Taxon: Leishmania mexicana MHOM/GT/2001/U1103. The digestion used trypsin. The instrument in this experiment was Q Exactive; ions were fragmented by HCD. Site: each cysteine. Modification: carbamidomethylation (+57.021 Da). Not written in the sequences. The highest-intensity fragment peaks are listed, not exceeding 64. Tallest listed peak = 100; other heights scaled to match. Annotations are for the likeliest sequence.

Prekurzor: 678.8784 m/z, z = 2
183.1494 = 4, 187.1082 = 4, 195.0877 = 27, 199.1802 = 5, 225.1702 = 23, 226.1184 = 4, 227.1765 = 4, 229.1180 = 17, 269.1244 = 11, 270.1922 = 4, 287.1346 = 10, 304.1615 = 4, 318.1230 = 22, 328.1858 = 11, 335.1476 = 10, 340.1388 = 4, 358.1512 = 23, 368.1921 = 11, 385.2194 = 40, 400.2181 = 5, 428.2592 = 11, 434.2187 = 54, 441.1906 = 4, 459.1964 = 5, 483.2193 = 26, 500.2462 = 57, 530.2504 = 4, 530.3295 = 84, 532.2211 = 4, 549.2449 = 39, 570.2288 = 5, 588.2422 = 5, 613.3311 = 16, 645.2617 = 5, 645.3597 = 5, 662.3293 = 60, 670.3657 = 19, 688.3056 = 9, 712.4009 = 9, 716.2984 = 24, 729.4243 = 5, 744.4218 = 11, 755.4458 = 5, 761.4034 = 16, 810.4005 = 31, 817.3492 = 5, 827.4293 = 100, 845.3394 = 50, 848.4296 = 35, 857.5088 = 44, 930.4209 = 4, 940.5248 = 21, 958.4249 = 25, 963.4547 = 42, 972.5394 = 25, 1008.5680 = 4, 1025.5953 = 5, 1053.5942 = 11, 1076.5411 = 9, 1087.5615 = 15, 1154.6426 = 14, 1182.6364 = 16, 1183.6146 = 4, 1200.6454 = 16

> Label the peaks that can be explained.
304.1615 (y2 +ER); 530.3295 (y4 +LL); 645.3597 (y5 +D); 744.4218 (y6 +V); 857.5088 (y7 +L); 972.5394 (y8 +D); 1087.5615 (y9 +D); 1200.6454 (y10 +L); 270.1922 (b2 +RL); 385.2194 (b3 +D); 500.2462 (b4 +D); 613.3311 (b5 +L); 712.4009 (b6 +V); 827.4293 (b7 +D); 1053.5942 (b9 +LL); 1182.6364 (b10 +E); 287.1346 (y2-NH3); 400.2181 (y3-NH3); 1183.6146 (y10-NH3); 368.1921 (b3-NH3); 483.2193 (b4-NH3); 810.4005 (b7-NH3); 1025.5953 (a9); 1154.6426 (a10); 670.3657 (precursor-NH3++); 199.1802 (LL-CO internal); 227.1765 (LL internal); 229.1180 (LD internal); 328.1858 (DLV internal)

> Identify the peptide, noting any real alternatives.
RLDDLVDLLER (confidence 0.99)
Looks chimeric with: GHYTEGAELIDSVLDVCR, charge 3, m/z 678.66; its peaks: 195.0877 (b2); 335.1476 (y2); 358.1512 (b3); 434.2187 (y3); 459.1964 (b4); 549.2449 (y4); 588.2422 (b5); 645.2617 (b6); 662.3293 (y5); 716.2984 (b7); 845.3394 (b8); 848.4296 (y7); 958.4249 (b9); 963.4547 (y8); 1076.5411 (y9)